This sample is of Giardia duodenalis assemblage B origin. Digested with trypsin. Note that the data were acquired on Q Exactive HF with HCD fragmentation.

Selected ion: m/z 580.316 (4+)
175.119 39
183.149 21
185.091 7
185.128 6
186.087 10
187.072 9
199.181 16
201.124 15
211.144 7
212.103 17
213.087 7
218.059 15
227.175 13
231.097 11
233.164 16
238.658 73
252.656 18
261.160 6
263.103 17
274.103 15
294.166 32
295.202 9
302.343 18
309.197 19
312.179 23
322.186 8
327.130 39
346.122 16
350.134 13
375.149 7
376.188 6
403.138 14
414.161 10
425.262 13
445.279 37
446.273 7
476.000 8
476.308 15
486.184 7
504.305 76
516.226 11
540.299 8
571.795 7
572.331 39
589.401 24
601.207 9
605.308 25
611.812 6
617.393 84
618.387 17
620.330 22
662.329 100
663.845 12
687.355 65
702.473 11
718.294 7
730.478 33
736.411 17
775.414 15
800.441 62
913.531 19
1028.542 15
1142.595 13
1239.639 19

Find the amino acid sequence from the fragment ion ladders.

The neutral mass calculated from the precursor m/z 580.316 and charge 4+ is 2317.235 Da.

y-ion series, C-terminus onward, starting at 19.018 (water plus a proton):
y1 175.119: +156.101 = R
y2 312.179: +137.060 = H
y3 425.262: +113.083 = L/I
y4 572.331: +147.069 = F
y5 687.355: +115.024 = D
y6 800.441: +113.086 = L/I
y7 913.531: +113.090 = L/I
y8 1028.542: +115.011 = D
y9 1142.595: +114.053 = N
y10 1239.639: +97.044 = P
From the last y ion up to MH+: 1078.60 = a stretch that the mass alone does not identify

b series, read from the N-terminus, starting from a proton (1.007):
b2 294.166: +293.159 = tentatively H + R, order unknown
b4 504.305: +210.139 = tentatively L/I + P, order unknown
b5 617.393: +113.088 = L/I
b6 730.478: +113.085 = L/I

The complement of y 1239.639 lies 349.13 from b 730.478: tentatively W + Y, order unknown

Putting the steps together: [293.159 Da][210.139 Da]LL[349.13 Da]PNDLLDFLHR. This is not a full sequence. I and L are not distinguished.

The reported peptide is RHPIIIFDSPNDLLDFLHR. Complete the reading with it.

293.159 Da is RH, whose residues add up to 293.160.
210.139 Da is PI, whose residues add up to 210.137.
349.13 Da is FDS, whose residues add up to 349.127.
Whole peptide: calculated 2317.233 Da, measured 2317.235.

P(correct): 99%
Ions assigned:
175.119  y1
183.149  int. PI-28
185.091  int. SP
199.181  int. II-28
211.144  int. PI
212.103  int. PN
227.175  int. II
233.164  int. IF-28
252.656  b4^2
261.160  int. IF
263.103  int. FD
294.166  b2
309.197  b5^2
312.179  y2
327.130  int. PND
350.134  int. FDS
376.188  int. IFD
414.161  int. DSPN
425.262  y3
476.308  a4
504.305  b4
540.299  b9^2
571.795  y9^2
572.331  y4
611.812  y10-17^2
617.393  b5
620.330  y10^2
663.845  y11^2
687.355  y5
702.473  a6
730.478  b6
800.441  y6
913.531  y7
1028.542  y8
1142.595  y9
1239.639  y10